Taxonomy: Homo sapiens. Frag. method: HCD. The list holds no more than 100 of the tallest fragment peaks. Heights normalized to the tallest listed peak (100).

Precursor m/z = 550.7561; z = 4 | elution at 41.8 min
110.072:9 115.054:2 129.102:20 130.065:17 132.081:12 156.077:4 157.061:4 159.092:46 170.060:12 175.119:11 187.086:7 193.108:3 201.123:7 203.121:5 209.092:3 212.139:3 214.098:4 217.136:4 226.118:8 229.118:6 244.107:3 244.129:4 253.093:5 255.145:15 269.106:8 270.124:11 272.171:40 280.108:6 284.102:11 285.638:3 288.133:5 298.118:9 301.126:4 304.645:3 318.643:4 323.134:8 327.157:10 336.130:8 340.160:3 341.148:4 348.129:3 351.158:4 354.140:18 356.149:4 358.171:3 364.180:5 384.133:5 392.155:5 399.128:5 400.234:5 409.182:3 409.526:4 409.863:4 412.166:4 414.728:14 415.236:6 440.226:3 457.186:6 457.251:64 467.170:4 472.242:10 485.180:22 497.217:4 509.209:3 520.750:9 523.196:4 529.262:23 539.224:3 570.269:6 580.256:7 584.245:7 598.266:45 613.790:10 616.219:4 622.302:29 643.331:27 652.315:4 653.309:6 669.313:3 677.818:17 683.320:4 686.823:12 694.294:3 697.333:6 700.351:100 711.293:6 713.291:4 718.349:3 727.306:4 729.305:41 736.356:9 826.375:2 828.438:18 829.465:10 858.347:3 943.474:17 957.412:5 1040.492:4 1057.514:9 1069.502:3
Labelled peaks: 175.12 [y1] | 272.17 [y2] | 400.23 [y3] | 457.25 [y4] | 643.33 [y5] | 700.35 [y6] | 414.73 [y7^2+] | 943.47 [y8] | 472.24 [y8^2+] | 1057.51 [y9] | 529.26 [y9^2+] | 622.30 [y10^2+] | 686.82 [y11^2+] | 736.36 [y12^2+] | 354.14 [b3] | 485.18 [b4] | 598.27 [b5] | 729.31 [b6] | 957.41 [b8] | 255.15 [y2-NH3] | 440.23 [y4-NH3] | 683.32 [y6-NH3] | 1040.49 [y9-NH3] | 520.75 [y9-NH3^2+] | 613.79 [y10-NH3^2+] | 677.82 [y11-H2O^2+] | 336.13 [b3-H2O] | 467.17 [b4-H2O] | 580.26 [b5-H2O] | 711.29 [b6-H2O] | 356.15 [b6-H2O^2+] | 457.19 [a4] | 570.27 [a5] | 201.12 [internal VE-CO] | 226.12 [internal QP] | 229.12 [internal VE] | 244.11 [internal GW] | 244.13 [internal DK] | 253.09 [internal DH] | 269.11 [internal HM] | 358.17 [internal NDK] | 384.13 [internal DHM] | 497.22 [internal DHML] | 110.07 [imm. H] | 159.09 [imm. W]
Assignment: TDHMLMVEWNDKGWGQPR (prob. 99%)
PTMs: none
Chemical formula: C96H142N28O28S2
Precursor mass error: -1.7 ppm
Share of listed intensity explained: 69%
Order not shown by the fragments: T1-H3